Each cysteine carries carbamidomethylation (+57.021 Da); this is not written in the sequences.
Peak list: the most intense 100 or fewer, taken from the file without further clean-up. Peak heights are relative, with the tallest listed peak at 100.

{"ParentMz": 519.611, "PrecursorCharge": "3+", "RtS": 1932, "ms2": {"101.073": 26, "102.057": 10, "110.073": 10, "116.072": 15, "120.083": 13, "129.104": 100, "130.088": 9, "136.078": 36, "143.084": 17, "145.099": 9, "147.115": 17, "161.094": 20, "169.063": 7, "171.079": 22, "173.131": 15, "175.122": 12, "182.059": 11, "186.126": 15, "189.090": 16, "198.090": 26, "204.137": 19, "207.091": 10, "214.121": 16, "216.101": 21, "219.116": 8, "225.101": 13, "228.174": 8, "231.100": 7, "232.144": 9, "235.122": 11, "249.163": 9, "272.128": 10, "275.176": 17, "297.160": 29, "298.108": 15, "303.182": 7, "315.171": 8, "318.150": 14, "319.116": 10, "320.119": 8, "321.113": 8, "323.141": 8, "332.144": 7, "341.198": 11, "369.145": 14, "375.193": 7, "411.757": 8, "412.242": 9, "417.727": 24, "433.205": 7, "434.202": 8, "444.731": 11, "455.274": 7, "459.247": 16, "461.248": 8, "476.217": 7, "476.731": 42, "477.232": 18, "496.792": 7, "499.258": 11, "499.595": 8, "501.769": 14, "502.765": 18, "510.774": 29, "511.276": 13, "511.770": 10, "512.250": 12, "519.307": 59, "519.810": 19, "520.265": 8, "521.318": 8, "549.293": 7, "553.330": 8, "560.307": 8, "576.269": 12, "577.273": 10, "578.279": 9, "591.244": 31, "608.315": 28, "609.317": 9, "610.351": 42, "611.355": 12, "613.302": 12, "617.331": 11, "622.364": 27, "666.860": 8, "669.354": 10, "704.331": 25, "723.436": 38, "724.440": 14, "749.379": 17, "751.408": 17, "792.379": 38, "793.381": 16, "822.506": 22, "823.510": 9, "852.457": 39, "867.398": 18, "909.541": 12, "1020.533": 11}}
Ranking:
1) AH(+15.99)VNVGTIGHVDHGK | 75%
Neutral mass: 1555.811 Da
Ion assignments: 110.073 [Imm-H]; 129.104 [y1-18]; 130.088 [y1-17]; 147.115 [y1]; 186.126 [y2-18]; 204.137 [y2]; 207.091 [b2-18]; 225.101 [b2]; 341.198 [y3]; 375.193 [y7^2]; 501.769 [b10^2]; 510.774 [y10^2]; 511.276 [y10^2 13C]; 560.307 [y11^2]; 617.331 [y12^2]; 666.860 [y13^2]; 749.379 [y7]; 1020.533 [y10]

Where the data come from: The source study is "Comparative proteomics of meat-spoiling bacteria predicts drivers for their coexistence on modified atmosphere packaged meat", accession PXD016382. Conditions of this sample: material: bacterial cells; medium: meat simulation medium; time: exponential growth phase. Protein cleavage by trypsin. Instrument = Q Exactive HF-X; fragmentation = HCD.